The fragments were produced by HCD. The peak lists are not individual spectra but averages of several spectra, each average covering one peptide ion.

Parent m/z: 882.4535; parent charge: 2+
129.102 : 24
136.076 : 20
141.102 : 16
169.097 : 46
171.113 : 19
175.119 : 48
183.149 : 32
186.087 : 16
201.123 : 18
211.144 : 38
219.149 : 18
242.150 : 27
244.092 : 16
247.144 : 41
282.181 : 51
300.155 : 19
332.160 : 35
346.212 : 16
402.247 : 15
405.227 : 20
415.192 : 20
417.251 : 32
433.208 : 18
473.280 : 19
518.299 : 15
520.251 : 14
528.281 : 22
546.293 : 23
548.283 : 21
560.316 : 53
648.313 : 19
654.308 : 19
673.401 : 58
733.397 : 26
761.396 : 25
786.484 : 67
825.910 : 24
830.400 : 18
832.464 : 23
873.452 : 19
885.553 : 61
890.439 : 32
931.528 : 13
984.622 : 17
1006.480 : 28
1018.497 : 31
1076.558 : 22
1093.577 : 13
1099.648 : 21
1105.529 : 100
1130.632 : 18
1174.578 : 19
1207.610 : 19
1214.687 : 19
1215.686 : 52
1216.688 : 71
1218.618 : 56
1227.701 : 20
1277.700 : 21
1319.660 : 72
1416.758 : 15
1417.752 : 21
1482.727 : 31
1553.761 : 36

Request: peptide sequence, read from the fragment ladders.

Neutral precursor mass: 1762.892 Da, from m/z 882.4535 at charge 2+.

y ladder, starting at 19.018 for water plus a proton, read from the C-terminus:
y1 175.119: +156.101 = R
y3 405.227: +230.108 = a gap that could be E + T, or M + V
y4 520.251: +115.024 = D
y5 648.313: +128.062 = Q
y6 761.396: +113.083 = L/I
y7 890.439: +129.043 = E
y8 1018.497: +128.058 = Q
y9 1105.529: +87.032 = S
y10 1218.618: +113.089 = L/I
y11 1319.660: +101.042 = T
y12 1482.727: +163.067 = Y
y13 1553.761: +71.034 = A
The gap from the last y ion to the whole peptide (MH+) is 210.14, which corresponds to a gap that could be L/I + P

Start at 1.007 (a proton) and follow the b series from the N-terminus:
b2 211.144: +210.137 = a gap that could be L/I + P
b3 282.181: +71.037 = A
b5 546.293: +264.112 = a gap that could be T + Y

Together the steps give <gap 210.137>AYTLSQELQD<gap 230.108>R, with each open stretch written as its mass. I and L are not distinguished.

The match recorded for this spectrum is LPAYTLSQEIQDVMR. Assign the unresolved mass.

210.137 = LP (calculated 210.137)
230.108 = VM (calculated 230.109)
Whole peptide: calculated 1762.892 Da, measured 1762.892.

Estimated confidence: very high, 99%
Ions assigned: 175.119: y1 +R | 405.227: y3 +VM | 520.251: y4 +D | 648.313: y5 +Q | 761.396: y6 +I | 890.439: y7 +E | 1018.497: y8 +Q | 1105.529: y9 +S | 1218.618: y10 +L | 1319.660: y11 +T | 1482.727: y12 +Y | 1553.761: y13 +A | 825.910: y14^2 +P | 211.144: b2 +LP | 282.181: b3 +A | 546.293: b5 +YT | 528.281: b5-18 | 183.149: a2 | 518.299: a5 | 873.452: parent-18^2 | 332.160: internal PAY | 433.208: internal PAYT | 136.076: Imm-Y